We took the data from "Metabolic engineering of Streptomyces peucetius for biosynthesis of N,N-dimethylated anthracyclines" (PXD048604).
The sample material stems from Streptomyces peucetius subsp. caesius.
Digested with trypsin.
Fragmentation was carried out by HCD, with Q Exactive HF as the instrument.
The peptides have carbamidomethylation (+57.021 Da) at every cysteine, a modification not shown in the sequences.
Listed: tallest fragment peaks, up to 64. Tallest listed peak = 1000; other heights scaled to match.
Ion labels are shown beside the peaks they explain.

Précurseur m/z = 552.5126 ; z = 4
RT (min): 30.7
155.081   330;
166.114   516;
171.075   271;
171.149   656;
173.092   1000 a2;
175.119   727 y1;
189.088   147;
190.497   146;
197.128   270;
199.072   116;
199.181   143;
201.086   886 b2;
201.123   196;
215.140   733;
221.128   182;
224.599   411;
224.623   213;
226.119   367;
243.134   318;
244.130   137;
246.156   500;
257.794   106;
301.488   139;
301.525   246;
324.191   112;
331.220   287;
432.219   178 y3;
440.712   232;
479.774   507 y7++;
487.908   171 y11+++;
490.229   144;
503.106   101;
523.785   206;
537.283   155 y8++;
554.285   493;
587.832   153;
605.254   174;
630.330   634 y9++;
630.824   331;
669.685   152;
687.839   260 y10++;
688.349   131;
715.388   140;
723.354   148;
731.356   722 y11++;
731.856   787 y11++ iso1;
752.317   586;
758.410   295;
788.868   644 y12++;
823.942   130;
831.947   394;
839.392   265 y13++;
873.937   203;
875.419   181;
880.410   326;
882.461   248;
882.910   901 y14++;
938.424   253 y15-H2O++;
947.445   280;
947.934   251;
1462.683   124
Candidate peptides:
* AEIESTDSDWDREKLQER	0.99
Bonds covered: 11 of 17; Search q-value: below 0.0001; Protein: Chaperonin GroEL (groL, A0ABY6IDB0); Species: Streptomyces peucetius; Order not fixed by the main ion series: A1-E2, I3-E4, R12-L15, Q16-E17